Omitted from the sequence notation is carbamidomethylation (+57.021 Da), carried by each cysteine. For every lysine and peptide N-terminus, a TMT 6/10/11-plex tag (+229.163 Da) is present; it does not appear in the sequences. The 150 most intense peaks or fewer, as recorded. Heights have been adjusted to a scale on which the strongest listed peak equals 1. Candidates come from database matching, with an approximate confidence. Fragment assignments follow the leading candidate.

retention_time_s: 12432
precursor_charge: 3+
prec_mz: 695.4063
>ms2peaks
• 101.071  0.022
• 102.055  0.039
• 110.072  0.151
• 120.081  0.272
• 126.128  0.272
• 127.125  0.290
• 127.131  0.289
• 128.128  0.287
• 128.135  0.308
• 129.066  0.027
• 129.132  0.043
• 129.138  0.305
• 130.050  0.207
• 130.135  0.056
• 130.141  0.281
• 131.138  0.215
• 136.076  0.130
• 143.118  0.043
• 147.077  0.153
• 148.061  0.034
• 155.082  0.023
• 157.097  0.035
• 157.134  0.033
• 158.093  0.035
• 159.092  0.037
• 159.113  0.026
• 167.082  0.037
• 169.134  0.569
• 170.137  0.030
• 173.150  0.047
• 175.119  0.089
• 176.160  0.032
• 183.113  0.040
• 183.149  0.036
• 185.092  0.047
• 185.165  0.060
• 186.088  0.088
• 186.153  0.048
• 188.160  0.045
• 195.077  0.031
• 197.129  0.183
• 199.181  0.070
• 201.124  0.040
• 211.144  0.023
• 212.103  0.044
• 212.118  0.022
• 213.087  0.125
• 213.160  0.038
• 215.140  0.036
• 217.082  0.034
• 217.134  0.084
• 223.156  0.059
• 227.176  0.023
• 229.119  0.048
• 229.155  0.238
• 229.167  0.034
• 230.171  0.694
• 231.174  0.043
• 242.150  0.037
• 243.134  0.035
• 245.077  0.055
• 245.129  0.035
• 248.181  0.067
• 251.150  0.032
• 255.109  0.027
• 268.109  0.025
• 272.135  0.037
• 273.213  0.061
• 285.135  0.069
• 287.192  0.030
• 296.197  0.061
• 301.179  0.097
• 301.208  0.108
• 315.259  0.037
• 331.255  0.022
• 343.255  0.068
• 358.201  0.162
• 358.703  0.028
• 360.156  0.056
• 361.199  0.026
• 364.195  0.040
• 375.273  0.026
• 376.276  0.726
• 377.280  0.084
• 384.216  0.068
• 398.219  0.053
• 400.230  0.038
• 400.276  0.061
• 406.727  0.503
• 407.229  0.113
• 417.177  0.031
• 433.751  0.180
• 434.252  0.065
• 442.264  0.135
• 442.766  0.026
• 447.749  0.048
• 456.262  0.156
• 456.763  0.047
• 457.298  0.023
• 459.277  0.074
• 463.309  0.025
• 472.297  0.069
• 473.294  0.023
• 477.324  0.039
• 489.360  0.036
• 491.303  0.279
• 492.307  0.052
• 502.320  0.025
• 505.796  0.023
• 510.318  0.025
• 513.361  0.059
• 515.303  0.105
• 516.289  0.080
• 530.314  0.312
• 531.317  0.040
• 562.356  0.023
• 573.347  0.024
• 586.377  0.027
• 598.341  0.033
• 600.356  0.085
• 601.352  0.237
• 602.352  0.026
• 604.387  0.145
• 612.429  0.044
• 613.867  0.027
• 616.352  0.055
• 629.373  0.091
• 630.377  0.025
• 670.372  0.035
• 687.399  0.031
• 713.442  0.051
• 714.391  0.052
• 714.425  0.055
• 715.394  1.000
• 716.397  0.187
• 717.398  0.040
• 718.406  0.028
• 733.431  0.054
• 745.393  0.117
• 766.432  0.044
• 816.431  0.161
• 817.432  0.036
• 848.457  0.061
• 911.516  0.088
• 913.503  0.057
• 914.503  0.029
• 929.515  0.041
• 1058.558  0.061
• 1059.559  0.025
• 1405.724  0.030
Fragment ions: 376.276 -> y1 +K | 491.303 -> y2 +D | 604.387 -> y3 +I | 733.431 -> y4 +E | 848.457 -> y5 +D | 301.208 -> b1 +A | 459.277 -> b3 +TG | 530.314 -> b4 +A | 601.352 -> b5 +A | 715.394 -> b6 +N | 911.516 -> b8 +PV | 473.294 -> y2-H2O | 586.377 -> y3-H2O | 273.213 -> a1 | 502.320 -> a4 | 687.399 -> a6 | 296.197 -> int PVV | 102.055 -> imm(E) | 230.171 -> tag ion | 126.128 -> tag reporter | 127.125 -> tag reporter | 127.131 -> tag reporter | 128.128 -> tag reporter | 128.135 -> tag reporter | 129.132 -> tag reporter | 129.138 -> tag reporter | 130.135 -> tag reporter | 130.141 -> tag reporter | 131.138 -> tag reporter | 231.174 -> tag ion+i | 377.280 -> y1+i | 492.307 -> y2+i | 531.317 -> b4+i | 602.352 -> b5+i | 716.397 -> b6+i | 717.398 -> b6+2i | 718.406 -> b6+3i
Putative IDs:
1. ATGAANPVVLIDEIDK 0.99
Modifications: only the fixed ones | Molecular formula: C87[13C]8H160N20[15N]2O29 | Theoretical neutral mass: 2083.1931 Da | Error: +1.9 ppm | Share of listed intensity explained: 47% | Backbone bonds with an ion: 11 of 15 | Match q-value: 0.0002 | Observed mass: 2083.197 Da | Stretches of unproven order: T2-G3, P7-V8, V9-I11

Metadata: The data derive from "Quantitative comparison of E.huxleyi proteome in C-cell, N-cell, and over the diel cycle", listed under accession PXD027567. Source species: Emiliania huxleyi. The protein sample was treated with trypsin for digestion. Run on Q Exactive HF, fragmented with HCD.